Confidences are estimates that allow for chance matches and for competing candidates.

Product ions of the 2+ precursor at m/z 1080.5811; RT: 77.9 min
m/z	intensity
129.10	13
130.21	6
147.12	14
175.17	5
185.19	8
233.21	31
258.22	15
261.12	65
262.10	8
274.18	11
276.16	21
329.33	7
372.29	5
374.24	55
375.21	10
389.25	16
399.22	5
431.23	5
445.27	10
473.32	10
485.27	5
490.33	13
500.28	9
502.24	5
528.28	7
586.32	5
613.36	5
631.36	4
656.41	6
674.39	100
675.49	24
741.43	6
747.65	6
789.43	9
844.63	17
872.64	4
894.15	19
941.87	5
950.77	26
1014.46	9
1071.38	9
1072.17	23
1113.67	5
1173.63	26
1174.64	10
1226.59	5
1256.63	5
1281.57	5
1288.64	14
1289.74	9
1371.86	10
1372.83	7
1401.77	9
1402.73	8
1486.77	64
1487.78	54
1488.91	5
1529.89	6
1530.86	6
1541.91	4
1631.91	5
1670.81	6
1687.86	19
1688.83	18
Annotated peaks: 674.39 -> y6 | 261.12 -> b2 | 1486.77 -> b13 | 374.24 -> b3 | 1487.78 -> b13 13C | 233.21 -> a2 | 950.77 -> y17(2+) | 1173.63 -> y10 | 675.49 -> y6 13C | 276.16 -> y2 | 894.15 -> y16(2+) | 1687.86 -> y15 | 1688.83 -> y15 13C | 844.63 -> y15(2+) or a8 | 389.25 -> y3 | 258.22 -> y2-18 | 1288.64 -> y11 | 147.12 -> y1 | 129.10 -> y1-18 | 490.33 -> y4 | 1174.64 -> y10 13C | 375.21 -> b3 13C | 445.27 -> a4 | 473.32 -> b4 | 1371.86 -> b12 | 1071.38 -> p-18(2+) | 1289.74 -> y11 13C | 1401.77 -> y12 | 789.43 -> y7 | 1402.73 -> y12 13C | 1372.83 -> b12 13C | 1530.86 -> y13 13C | 656.41 -> y6-18 | 741.43 -> b7-18 | 1529.89 -> y13 | 372.29 -> y3-17 | 502.24 -> a5 | 1256.63 -> b11 | 613.36 -> b6-18 | 872.64 -> b8 | 631.36 -> b6
Top hit: FLLVGTQIDLRDDPSTIEK
Probability correct: 99%
Other contenders: none
PTMs: none
Elemental formula: C96H158N24O32
Precursor mass error: +0.1 ppm
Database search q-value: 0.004
Organism: Homo sapiens
Observed mass: 2159.148 Da
Specificity: one end was not made by the enzyme
Order taken from the database: F1-L2, G5-T6, L10-R11, P14-S15

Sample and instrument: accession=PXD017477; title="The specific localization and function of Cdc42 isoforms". Material from Homo sapiens was analysed. Experimental condition: strain: HEK; material: cell lysate; extract: GFP-Trap immunoprecipitation, on-bead trypsin/LysC digest; time: 2 days after transfection. Peptides were generated by digestion with trypsin. Instrument: Orbitrap Fusion, HCD. Fragment m/z values are accurate only to about 0.5.